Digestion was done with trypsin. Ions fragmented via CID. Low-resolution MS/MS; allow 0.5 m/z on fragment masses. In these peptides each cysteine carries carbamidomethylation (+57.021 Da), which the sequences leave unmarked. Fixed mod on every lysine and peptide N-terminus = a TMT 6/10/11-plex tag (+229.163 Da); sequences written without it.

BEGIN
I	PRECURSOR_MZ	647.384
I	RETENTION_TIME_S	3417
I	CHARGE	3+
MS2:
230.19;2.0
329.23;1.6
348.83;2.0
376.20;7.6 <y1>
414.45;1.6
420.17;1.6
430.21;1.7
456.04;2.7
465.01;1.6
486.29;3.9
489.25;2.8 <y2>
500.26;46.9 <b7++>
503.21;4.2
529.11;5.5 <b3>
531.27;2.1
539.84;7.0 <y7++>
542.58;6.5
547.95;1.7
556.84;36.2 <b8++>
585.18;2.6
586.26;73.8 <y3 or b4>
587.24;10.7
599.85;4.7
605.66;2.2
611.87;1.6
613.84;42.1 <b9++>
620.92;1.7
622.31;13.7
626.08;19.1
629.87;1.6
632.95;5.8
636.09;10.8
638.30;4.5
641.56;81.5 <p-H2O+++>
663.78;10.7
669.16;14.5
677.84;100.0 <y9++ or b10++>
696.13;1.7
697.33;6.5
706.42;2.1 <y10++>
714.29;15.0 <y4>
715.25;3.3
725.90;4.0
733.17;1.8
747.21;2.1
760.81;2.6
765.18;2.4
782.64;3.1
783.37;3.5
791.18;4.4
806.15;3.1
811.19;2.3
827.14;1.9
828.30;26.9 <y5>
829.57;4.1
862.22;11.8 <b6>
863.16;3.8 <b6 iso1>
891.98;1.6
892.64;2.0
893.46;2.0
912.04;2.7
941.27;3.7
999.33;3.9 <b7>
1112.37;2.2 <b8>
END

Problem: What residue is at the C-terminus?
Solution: K (lysine).

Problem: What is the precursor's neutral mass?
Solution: By the relation M = (m/z − 1.00728) × 3, M is 1939.130 Da.

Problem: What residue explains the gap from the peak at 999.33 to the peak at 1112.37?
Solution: The two peaks differ by 113.04; this matches leucine or isoleucine (L/I), residue mass 113.08.

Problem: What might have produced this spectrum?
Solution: VTVGFEHLNQPIK
How sure: high, 99%

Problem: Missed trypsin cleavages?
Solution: Count: 0.

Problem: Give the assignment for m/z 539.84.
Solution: The peak at m/z 539.84 is the ion y7++, which here means the last 7 residues (HLNQPIK), charge 2+.